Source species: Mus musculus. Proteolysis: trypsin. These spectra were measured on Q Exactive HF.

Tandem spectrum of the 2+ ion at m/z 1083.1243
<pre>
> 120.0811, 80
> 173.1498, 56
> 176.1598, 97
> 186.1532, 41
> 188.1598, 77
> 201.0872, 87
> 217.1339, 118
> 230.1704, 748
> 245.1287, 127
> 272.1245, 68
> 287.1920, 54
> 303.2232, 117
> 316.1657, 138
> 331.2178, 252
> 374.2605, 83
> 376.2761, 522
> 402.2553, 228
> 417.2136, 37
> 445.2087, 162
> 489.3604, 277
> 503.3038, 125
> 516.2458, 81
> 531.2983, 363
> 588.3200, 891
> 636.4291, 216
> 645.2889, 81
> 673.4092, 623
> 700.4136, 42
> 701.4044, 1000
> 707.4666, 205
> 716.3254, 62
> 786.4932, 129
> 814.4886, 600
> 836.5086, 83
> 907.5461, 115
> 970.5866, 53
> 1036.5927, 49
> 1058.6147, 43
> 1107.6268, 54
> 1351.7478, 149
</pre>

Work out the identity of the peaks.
[(376.28, "y1 +K[TMT6plex]"), (489.36, "y2 +L"), (636.43, "y3 +F"), (707.47, "y4 +A"), (836.51, "y5 +E"), (907.55, "y6 +A"), (1036.59, "y7 +E"), (1107.63, "y8 +A"), (1351.75, "y10 +PF"), (331.22, "b1 +[TMT6plex]-T"), (402.26, "b2 +A"), (531.30, "b3 +E"), (588.32, "b4 +G"), (701.40, "b5 +L"), (814.49, "b6 +L"), (1058.61, "b8 +PF"), (303.22, "a1"), (374.26, "a2"), (503.30, "a3"), (673.41, "a5"), (786.49, "a6"), (201.09, "internal AE"), (217.13, "internal PF-28"), (245.13, "internal PF"), (272.12, "internal AEA"), (316.17, "internal PFA"), (445.21, "internal PFAE"), (516.25, "internal PFAEA"), (645.29, "internal PFAEAE"), (120.08, "F immonium"), (230.17, "cleaved tag")]

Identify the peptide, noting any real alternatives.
{"[TMT6plex]-TAEGLLPFAEAEAFLK[TMT6plex]": 0.99}

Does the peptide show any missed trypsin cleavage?
No missed sites.

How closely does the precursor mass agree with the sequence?
The calculated m/z comes out at 1083.1166, for an error of +7.2 ppm.

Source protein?
MAP7 domain-containing protein 1 (Map7d1, A2AJI0), residues 818 to 833.